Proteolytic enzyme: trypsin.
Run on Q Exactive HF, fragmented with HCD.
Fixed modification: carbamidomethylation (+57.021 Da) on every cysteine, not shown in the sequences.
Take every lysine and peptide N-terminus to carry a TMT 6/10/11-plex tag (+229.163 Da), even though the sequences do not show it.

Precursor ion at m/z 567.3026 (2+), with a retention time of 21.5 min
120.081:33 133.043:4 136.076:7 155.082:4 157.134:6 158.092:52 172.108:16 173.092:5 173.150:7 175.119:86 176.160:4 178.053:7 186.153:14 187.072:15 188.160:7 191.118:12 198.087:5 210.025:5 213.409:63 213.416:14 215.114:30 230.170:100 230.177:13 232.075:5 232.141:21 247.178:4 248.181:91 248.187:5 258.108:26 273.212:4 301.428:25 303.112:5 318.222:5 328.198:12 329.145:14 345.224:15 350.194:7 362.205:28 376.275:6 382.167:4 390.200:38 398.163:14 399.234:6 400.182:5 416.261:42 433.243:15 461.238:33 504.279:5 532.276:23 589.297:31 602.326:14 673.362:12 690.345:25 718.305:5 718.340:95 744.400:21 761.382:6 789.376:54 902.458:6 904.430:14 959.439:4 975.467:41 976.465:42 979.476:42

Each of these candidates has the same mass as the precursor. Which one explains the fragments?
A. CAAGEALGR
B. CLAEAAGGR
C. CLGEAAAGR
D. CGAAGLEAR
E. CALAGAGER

A fits best.

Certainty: near certain, 99%
Assignments:
133.04,imm(C(cam))
158.09,y1-17
175.12,y1
187.07,internal-GE
215.11,y2-17
230.17,intact tag
232.14,y2
258.11,internal-AGE
328.20,y3-17
329.15,internal-AAGE
345.22,y3
362.21,a1
390.20,b1
399.23,y4-17
416.26,y4
433.24,a2
461.24,b2
504.28,a3
532.28,b3
589.30,b4
602.33,y6
673.36,y7
690.35,a5
718.34,b5
744.40,y8
761.38,a6
789.38,b6
902.46,b7